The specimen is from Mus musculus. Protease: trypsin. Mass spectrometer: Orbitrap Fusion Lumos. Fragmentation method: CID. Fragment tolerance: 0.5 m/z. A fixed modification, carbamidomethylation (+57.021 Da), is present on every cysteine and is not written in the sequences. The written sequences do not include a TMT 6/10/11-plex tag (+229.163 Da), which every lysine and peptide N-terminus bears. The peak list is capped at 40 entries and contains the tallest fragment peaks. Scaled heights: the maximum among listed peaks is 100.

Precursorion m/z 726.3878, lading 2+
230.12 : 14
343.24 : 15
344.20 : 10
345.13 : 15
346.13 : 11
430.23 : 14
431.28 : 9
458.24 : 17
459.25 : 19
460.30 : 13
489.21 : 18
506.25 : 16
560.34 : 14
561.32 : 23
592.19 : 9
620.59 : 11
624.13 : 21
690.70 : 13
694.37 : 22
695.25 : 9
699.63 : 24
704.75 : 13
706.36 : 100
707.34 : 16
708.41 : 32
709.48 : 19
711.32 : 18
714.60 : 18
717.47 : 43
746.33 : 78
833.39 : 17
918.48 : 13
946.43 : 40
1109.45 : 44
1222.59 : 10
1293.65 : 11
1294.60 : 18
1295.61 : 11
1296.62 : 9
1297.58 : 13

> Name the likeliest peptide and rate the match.
ISSNDSLPSFR
How sure: 99%
Not ruled out: none close

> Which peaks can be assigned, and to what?
706.36 [y6], 746.33 [b5], 1109.45 [y10], 717.47 [precursor-H2O^2], 946.43 [b7], 459.25 [y8-H2O^2], 489.21 [y4-NH3 or a3], 833.39 [b6], 506.25 [y4], 707.34 [y6 13C], 343.24 [b1], 430.23 [b2], 918.48 [a7 or y8-NH3]